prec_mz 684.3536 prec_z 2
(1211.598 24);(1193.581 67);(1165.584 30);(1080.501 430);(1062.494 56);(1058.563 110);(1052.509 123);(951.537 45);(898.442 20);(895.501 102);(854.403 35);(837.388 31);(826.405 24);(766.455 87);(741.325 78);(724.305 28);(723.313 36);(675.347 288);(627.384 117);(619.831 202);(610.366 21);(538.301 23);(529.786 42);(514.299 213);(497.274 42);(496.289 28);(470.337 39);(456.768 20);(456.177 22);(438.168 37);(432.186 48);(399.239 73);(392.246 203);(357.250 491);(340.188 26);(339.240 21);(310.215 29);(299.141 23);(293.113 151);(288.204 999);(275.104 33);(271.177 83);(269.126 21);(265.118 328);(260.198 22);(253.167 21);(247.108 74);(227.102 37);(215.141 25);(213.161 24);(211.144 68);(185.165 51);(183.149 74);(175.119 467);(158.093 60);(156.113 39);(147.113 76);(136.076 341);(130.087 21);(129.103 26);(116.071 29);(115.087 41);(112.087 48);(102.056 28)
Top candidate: EYYERLPELR
Probability: 99%
Mods: none | Molecular formula: C62H94N16O19 | Error: +3.3 ppm | Backbone bonds with an ion: 8 of 9 | Residues whose order the peaks leave open: P7-E8
Fragment matches:
175.119: y1
288.204: y2
514.299: y4
627.384: y5
392.246: y6^2
456.768: y7^2
538.301: y8^2
619.831: y9^2
293.113: b2
456.177: b3
741.325: b5
854.403: b6
1080.501: b8
1193.581: b9
158.093: y1-17
271.177: y2-17
399.239: y3-18
496.289: y4-18
497.274: y4-17
766.455: y6-17
895.501: y7-17
1058.563: y8-17
529.786: y8-17^2
275.104: b2-18
438.168: b3-18
723.313: b5-18
1062.494: b8-18
102.056: a1
265.118: a2
826.405: a6
1052.509: a8
1165.584: a9
675.347: p-18^2
183.149: int LP-28
211.144: int LP
227.102: int PE
340.188: int LPE
112.087: immonium R-17
136.076: immonium Y

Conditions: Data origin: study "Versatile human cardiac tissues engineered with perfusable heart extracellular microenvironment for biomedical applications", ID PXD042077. The sample originates from Sus scrofa domesticus. Decellularized porcine heart extracellular matrix (HEM) hydrogel, used as a scaffold for engineered human cardiac tissues, was profiled by bottom-up proteomics. The design tests reproducibility across production batches from one donor (A#1–A#3) and across different donor hearts (A, B, C). Sample conditions: material: decellularized heart extracellular matrix hydrogel. Proteins were cut into peptides with trypsin. The instrument in this experiment was Q Exactive HF; ions were fragmented by HCD.